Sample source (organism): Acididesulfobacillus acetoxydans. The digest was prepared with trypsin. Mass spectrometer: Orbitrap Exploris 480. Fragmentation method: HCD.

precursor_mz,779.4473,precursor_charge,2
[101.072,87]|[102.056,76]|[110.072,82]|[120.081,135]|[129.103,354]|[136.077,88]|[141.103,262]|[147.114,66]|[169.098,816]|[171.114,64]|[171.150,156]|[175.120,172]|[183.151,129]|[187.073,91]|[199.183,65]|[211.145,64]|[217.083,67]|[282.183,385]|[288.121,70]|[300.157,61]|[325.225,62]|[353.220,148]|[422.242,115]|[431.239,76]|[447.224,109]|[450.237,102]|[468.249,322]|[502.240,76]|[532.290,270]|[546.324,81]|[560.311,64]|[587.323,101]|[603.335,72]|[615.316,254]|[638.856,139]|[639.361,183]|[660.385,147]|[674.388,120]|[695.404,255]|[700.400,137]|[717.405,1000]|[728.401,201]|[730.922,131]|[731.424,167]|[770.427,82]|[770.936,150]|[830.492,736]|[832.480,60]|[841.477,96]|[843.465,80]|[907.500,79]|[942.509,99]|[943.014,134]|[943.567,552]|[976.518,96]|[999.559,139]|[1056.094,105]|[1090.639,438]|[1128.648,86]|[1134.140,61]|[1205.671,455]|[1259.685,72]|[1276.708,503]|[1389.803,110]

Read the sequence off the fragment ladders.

Charge 2+ and m/z 779.4473 put the neutral mass of the precursor at 1556.880 Da.

y series from the C-terminal end, starting value H2O + H+ (19.018):
y1 175.120: +156.102 = R
y? 431.239: +256.119 = maybe Q + Q
y? 532.290: +101.051 = T
y? 660.385: +128.095 = K
y? 717.405: +57.020 = G
y? 830.492: +113.087 = L/I
y? 943.567: +113.075 = L/I
y? 1090.639: +147.072 = F
y? 1205.671: +115.032 = D
y? 1276.708: +71.037 = A
y? 1389.803: +113.095 = L/I
Last y ion to whole peptide (MH+): 168.08 = possibly A + P

From the N-terminus, the b series, with one proton (1.007) as its origin:
b2 169.098: +168.091 = possibly A + P
b3 282.183: +113.085 = L/I
b4 353.220: +71.037 = A
b5 468.249: +115.029 = D
b6 615.316: +147.067 = F
b7 728.401: +113.085 = L/I
b8 841.477: +113.076 = L/I

Putting the steps together: <168.091>LADFLLGKT<256.119>R. This is not a full sequence. I and L are not distinguished.

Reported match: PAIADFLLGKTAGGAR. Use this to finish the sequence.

PA weighs 168.090, for the gap of 168.091.
AGGA weighs 256.117, for the gap of 256.119.
The whole peptide comes to 1556.867 Da, against 1556.880 measured.

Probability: 0.99
Fragment matches:
immonium F	120.081
a2	141.103
b2	169.098
int LG	171.114
y1	175.120
int AD	187.073
b3	282.183
int IAD	300.157
a4	325.225
b4	353.220
y5	431.239
int IADF	447.224
b5-H2O	450.237
b5	468.249
y6	532.290
a6	587.323
y12++	603.335
b6	615.316
y13++	638.856
y13++ iso1	639.361
y7	660.385
y14++	695.404
y8	717.405
b7	728.401
y15++	730.922
y15++ iso1	731.424
prec-NH3++	770.936
y9	830.492
b8	841.477
y10	943.567
y11	1090.639
y12	1205.671
y13-NH3	1259.685
y13	1276.708
y14	1389.803